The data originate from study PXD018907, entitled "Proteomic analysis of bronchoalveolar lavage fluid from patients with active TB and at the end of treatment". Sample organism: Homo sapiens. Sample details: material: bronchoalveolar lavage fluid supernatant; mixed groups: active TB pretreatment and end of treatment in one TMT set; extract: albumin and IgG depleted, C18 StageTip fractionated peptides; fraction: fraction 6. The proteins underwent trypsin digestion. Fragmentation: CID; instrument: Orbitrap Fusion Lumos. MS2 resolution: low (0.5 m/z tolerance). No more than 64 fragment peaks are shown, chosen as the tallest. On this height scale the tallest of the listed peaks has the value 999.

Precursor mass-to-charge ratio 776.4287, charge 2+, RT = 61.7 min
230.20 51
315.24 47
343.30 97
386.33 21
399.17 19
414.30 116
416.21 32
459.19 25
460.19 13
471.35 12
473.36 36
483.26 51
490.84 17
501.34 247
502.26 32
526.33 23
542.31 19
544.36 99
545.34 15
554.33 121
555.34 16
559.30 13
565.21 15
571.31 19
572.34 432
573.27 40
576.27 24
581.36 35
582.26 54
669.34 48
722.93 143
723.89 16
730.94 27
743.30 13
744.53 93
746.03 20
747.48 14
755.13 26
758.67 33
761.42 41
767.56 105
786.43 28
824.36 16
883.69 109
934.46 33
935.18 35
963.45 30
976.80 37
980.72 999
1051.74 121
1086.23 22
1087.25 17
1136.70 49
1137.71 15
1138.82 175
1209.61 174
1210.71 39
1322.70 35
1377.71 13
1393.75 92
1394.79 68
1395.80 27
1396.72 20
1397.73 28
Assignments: {"416.21": "y4", "576.27": "y5", "786.43": "y7", "883.69": "y8", "980.72": "y9", "1051.74": "y10", "526.33": "y10^2", "1138.82": "y11", "1209.61": "y12", "343.30": "b1", "414.30": "b2", "501.34": "b3", "572.34": "b4", "669.34": "b5", "976.80": "b8", "1136.70": "b9", "963.45": "y9-NH3", "483.26": "b3-H2O", "554.33": "b4-H2O", "315.24": "a1", "386.33": "a2", "473.36": "a3", "544.36": "a4", "767.56": "prec-H2O^2", "502.26": "b3 isotope", "555.34": "b4-H2O isotope", "573.27": "b4 isotope", "1137.71": "b9 isotope", "1210.71": "y12 isotope"}
Putative peptide: (+229.16)-LASAPPPLC(+57.02)PSGR
Estimated confidence: 0.99
Could also be: none
Modified residues: a TMT 6/10/11-plex tag on the N-terminus and carbamidomethylation on C9; Formula: C65[13C]4H115N18[15N]O19S; Precursor error: -0.9 ppm; Bonds covered: 8 of 12; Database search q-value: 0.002; Source protein: 5'-3' exonuclease PLD3 (PLD3, Q8IV08); Position in protein: 292-304; Taxon: Homo sapiens; Stretches of unproven order: P7-L8, P10-R13